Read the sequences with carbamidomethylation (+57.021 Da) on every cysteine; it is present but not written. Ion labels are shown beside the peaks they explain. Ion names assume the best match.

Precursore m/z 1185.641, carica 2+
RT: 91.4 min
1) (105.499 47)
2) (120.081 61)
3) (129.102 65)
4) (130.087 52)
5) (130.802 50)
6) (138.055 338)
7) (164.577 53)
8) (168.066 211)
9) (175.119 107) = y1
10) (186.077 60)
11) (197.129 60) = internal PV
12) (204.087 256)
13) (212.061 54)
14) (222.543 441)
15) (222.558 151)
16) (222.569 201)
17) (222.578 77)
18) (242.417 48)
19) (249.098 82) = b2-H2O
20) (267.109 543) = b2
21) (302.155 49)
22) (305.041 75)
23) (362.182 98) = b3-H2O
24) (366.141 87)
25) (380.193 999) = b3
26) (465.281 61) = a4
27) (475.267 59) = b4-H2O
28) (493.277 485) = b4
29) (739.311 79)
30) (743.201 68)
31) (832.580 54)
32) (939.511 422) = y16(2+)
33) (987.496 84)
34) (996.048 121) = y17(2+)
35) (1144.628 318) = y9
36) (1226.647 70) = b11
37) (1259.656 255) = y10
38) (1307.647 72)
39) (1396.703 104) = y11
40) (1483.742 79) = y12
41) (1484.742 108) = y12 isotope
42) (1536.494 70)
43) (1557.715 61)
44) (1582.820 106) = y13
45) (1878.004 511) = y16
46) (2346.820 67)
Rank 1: EHIIPVVVSHN[Deamidated]AQMWQLLVR 90%
Modified residues: deamidation on N11
Formula: C108H172N30O28S
Bond coverage: 9 of 19
Protein's organism: Homo sapiens
Neutral mass: 2369.267 Da
Residues the ladder does not order: E1-H2, P5-V7, A12-V19

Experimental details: organism=Homo sapiens. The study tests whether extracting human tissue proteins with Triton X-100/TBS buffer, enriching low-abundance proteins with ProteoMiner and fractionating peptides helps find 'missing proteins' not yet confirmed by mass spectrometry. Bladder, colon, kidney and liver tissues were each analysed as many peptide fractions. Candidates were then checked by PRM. Conditions of this sample: material: kidney tissue; method: LC-MS/MS, Q Exactive HF. Protein digestion was performed with trypsin. These are HCD spectra.